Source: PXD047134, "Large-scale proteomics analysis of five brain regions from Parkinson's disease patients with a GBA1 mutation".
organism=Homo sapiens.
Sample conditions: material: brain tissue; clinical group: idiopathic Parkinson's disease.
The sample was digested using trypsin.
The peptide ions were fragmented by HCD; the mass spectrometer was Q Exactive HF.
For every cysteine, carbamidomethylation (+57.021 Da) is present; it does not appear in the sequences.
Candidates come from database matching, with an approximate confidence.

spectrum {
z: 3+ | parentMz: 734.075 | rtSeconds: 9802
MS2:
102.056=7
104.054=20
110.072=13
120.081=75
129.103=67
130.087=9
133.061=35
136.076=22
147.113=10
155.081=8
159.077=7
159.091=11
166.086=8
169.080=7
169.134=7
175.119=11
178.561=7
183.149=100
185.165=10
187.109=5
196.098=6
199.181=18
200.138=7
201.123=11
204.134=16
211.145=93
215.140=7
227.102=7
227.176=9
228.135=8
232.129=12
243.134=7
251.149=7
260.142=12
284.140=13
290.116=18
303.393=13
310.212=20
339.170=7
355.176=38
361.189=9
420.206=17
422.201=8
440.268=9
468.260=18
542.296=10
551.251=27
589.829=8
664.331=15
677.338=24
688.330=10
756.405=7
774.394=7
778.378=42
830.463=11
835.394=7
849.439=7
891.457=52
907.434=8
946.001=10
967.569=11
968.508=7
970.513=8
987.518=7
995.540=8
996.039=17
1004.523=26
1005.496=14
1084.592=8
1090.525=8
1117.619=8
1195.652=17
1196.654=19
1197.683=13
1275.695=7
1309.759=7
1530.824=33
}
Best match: PLVTMKPGTGTLIINIMSEGK 0.99
Share of listed intensity explained: 57%
Backbone bonds with an ion: 14 of 20
Source protein: Neuronal cell adhesion molecule (NRCAM, Q92823)
Organism: Homo sapiens
Residues whose order the peaks leave open: P1-L2, T4-M5, P7-T9, G10-T11, S18-E19
Matched peaks: 183.149 -> a2 | 211.145 -> b2 | 129.103 -> y1-18 | 891.457 -> y8 | 778.378 -> y7 | 1530.824 -> y15 | 551.251 -> y5 | 104.054 -> imm. M | 310.212 -> b3 | 1196.654 -> b12 | 199.181 -> int(LI-28) | 996.039 -> y19^2 M+1 | 420.206 -> y4 | 204.134 -> y2 | 664.331 -> y6 | 260.142 -> int(MK) | 201.123 -> int(VT) | 542.296 -> b5 | 147.113 -> y1 | 946.001 -> y18^2 | 227.176 -> int(LI) | 130.087 -> y1-17 | 361.189 -> int(TMK) | 589.829 -> b12-18^2 | 228.135 -> int(IN) | 155.081 -> int(PG) | 995.540 -> y19^2 | 1117.619 -> y10 | 159.077 -> int(GT) | 1275.695 -> y12 | 215.140 -> int(TL) | 987.518 -> y9-17 | 200.138 -> int(IN-28) | 102.056 -> imm. E | 1309.759 -> b13 | 187.109 -> y2-17